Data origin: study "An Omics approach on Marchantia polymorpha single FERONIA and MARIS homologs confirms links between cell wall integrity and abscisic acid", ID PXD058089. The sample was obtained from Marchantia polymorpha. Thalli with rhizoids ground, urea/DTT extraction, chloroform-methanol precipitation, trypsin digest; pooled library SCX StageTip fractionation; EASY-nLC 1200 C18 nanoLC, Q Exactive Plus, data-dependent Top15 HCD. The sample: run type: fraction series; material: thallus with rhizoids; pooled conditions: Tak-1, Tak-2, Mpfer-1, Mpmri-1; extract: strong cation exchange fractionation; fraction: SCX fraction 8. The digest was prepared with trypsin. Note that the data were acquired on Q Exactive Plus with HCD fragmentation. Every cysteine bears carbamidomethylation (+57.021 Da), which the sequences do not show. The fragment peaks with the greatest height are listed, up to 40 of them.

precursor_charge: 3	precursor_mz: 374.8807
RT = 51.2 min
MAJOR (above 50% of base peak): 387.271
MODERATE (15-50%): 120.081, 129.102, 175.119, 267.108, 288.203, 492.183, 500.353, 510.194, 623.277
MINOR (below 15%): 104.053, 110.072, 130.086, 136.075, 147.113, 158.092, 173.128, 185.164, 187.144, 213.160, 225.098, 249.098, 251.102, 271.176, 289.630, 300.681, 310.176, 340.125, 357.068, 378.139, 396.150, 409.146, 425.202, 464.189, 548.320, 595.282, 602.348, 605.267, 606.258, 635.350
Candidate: EHENLIVLR
Reliability: firm, 99%
Formula: C49H83N15O15
Calculated monoisotopic mass: 1121.6193 Da
Mass error: +0.9 ppm
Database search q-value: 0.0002
Interpreted peaks: 387.271 [y3] | 175.119 [y1] | 510.194 [b4] | 623.277 [b5] | 288.203 [y2] | 492.183 [b4-H2O] | 267.108 [b2] | 500.353 [y4] | 249.098 [b2-H2O] | 185.164 [int IV-CO] | 271.176 [y2-NH3] | 396.150 [b3] | 595.282 [a5] | 605.267 [b5-H2O] | 110.072 [Imm-H] | 213.160 [int IV] | 158.092 [y1-NH3] | 378.139 [b3-H2O]